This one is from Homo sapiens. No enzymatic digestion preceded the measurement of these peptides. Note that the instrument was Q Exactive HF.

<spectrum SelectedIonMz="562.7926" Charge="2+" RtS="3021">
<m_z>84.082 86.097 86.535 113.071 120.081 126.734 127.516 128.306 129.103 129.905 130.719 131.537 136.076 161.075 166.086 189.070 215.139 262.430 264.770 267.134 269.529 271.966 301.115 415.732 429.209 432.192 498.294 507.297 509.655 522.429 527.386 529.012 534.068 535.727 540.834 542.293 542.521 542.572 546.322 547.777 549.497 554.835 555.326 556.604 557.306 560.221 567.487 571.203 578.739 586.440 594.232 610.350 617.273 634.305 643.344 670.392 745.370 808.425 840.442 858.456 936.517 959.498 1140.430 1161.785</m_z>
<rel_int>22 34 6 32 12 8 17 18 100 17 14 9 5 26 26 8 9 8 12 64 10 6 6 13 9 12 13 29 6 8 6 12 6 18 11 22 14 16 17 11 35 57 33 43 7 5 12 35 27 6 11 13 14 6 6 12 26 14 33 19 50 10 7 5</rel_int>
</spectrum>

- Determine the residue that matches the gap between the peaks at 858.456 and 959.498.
  A difference of 101.042 is observed; it matches threonine (T), residue mass 101.048.

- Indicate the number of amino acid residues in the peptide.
  Length: 10 residues.

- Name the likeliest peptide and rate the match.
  {"GMKDGQKITF": 0.99}

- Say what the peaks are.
  166.09 = y1 | 267.13 = y2 | 808.43 = y7 | 936.52 = y8 | 189.07 = b2 | 432.19 = b4 | 617.27 = b6 | 745.37 = b7 | 858.46 = b8 | 959.50 = b9 | 840.44 = b8-H2O | 161.08 = a2 | 301.12 = int DGQ | 429.21 = int KDGQ | 84.08 = immonium K-NH3 | 86.10 = immonium L/I | 120.08 = immonium F

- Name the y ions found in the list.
  y1, y2, y7 and y8.

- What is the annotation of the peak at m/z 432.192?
  Ion b4 is the peak at m/z 432.192: the first 4 residues (GMKD), charge 1+.